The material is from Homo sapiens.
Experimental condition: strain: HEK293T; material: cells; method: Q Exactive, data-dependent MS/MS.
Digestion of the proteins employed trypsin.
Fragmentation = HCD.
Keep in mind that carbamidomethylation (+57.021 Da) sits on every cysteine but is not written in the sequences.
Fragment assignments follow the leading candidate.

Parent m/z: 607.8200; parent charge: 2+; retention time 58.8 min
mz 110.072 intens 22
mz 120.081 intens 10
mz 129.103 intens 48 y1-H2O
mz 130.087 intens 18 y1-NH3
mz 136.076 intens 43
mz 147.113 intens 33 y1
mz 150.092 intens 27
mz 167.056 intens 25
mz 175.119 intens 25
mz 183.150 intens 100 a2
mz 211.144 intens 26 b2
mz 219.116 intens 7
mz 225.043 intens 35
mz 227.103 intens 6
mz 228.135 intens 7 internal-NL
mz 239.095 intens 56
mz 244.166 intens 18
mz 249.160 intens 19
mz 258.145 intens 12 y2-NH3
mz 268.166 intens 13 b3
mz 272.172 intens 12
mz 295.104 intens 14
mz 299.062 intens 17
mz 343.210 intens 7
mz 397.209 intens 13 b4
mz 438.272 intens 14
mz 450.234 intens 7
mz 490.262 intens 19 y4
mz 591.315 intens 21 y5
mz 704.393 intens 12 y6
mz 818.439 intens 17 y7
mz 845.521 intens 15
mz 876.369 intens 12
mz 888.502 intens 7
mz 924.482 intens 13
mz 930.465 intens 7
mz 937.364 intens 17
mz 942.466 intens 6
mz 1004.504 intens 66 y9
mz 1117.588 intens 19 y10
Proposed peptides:
1. PLGENLTSQQK 0.90
Calculated monoisotopic mass: 1213.6303 Da | Explained intensity: 49% | Backbone bonds with an ion: 8 of 10 | Protein's organism: Homo sapiens | Order taken from the database: S8-Q10